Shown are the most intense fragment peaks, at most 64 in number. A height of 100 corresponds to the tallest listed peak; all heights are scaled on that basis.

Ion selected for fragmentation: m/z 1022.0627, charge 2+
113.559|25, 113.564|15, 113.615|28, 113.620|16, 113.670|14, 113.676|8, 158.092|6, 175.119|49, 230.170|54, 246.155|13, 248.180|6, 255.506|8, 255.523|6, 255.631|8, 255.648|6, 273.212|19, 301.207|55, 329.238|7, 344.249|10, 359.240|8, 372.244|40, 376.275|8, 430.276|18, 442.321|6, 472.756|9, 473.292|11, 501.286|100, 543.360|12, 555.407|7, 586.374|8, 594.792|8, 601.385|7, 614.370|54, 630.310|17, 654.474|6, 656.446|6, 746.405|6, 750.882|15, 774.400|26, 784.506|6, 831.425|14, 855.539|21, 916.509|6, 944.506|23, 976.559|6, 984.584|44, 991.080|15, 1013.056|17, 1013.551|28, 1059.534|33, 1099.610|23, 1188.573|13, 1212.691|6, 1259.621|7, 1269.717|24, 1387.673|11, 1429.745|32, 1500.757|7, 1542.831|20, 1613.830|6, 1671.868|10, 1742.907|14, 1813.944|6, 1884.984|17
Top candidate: [TMT6plex]-AAEIC[Carbamidomethyl]GIDEAQIIALAR 0.99
Chemical formula: C85[13C]4H152N23[15N]O28S
Monoisotopic mass: 2042.1033 Da
Precursor mass error: +3.7 ppm
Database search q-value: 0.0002
From protein: Molybdopterin oxidoreductase family protein (E8L03_08020, A0ABX6NGJ2)
Neutral mass: 2042.111 Da
Order not shown by the fragments: none
Ion assignments: y1-NH3 158.092; y1 175.119; cleaved tag 230.170; y2 246.155; a1 273.212; b1 301.207; a2 344.249; y3 359.240; b2 372.244; y4 430.276; a3 473.292; b3 501.286; y5 543.360; a4 586.374; b4 614.370; y6 656.446; a5 746.405; b5 774.400; y7 784.506; b6 831.425; y8 855.539; a7 916.509; b7 944.506; y9 984.584; precursor-H2O 2+ 1013.056; precursor-NH3 2+ 1013.551; b8 1059.534; y10 1099.610; b9 1188.573; y11 1212.691; b10 1259.621; y12 1269.717; b11 1387.673; y13 1429.745; b12 1500.757; y14 1542.831; b13 1613.830; y15 1671.868; y16 1742.907

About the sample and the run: In terms of species, the sample is from Oceanidesulfovibrio marinus. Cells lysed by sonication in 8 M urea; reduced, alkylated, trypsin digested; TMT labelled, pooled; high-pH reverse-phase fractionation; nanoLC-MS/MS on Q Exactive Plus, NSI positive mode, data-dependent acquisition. The sample: run type: fraction series; strain: CS1; material: cells. Protease for the digest: trypsin. Mass spectrometer Q Exactive Plus, fragmentation HCD.